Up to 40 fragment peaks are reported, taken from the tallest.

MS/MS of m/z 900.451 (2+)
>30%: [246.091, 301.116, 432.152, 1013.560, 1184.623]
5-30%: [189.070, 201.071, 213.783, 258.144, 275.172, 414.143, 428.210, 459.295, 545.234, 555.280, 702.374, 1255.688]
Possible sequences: {"MGGADLAGNPTLQDAIQK": "very high"}
Modifications: none; Chemical formula: C75H126N22O27S; Explained intensity: 92%; Bonds covered: 9 of 17; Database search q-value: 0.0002
Ions assigned: 1013.560 = y9, 246.091 = b3, 1184.623 = y11, 301.116 = int(GGAD), 432.152 = b5, 414.143 = b5-H2O, 275.172 = y2, 258.144 = y2-NH3, 1255.688 = y12, 459.295 = y4, 189.070 = b2, 545.234 = b6, 428.210 = int(LQDA), 555.280 = int(PTLQD), 702.374 = y6

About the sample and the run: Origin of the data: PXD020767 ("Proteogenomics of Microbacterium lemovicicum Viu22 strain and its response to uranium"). The sample is from Microbacterium sp. LEw-1055. Sample details: strain: Viu22. The digesting enzyme was trypsin. Measurements were performed with Q Exactive HF as the instrument.